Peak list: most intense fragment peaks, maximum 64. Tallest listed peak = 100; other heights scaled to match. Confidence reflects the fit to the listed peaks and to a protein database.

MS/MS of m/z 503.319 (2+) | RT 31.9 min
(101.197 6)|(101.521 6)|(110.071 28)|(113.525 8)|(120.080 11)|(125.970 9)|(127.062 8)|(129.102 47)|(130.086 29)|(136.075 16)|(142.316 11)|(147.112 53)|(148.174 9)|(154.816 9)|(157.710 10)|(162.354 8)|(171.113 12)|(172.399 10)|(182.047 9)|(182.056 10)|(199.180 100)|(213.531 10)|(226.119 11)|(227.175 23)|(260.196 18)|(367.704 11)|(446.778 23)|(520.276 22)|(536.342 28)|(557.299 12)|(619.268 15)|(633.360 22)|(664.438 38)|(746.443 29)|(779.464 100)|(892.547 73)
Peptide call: ILDKYLLK (prob. 75%) or IIDKYILK (prob. 20%)
The I/L forms fit the peaks equally well.
Matched peaks, taking the likeliest candidate:
147.11 → y1
260.20 → y2
536.34 → y4
664.44 → y5
779.46 → y6
892.55 → y7
446.78 → y7²⁺
227.18 → b2
633.36 → b5
746.44 → b6
129.10 → y1-H2O
130.09 → y1-NH3
199.18 → a2
520.28 → int. LDKY
136.08 → Y immonium

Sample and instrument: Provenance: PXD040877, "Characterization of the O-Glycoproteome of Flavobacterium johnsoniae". The specimen is from Flavobacterium johnsoniae UW101. Sample conditions: strain: UW101; extract: SDS-PAGE gel bands, trypsin digest. Peptides were produced with trypsin as the protease. Instrument for these spectra: Orbitrap Fusion Lumos.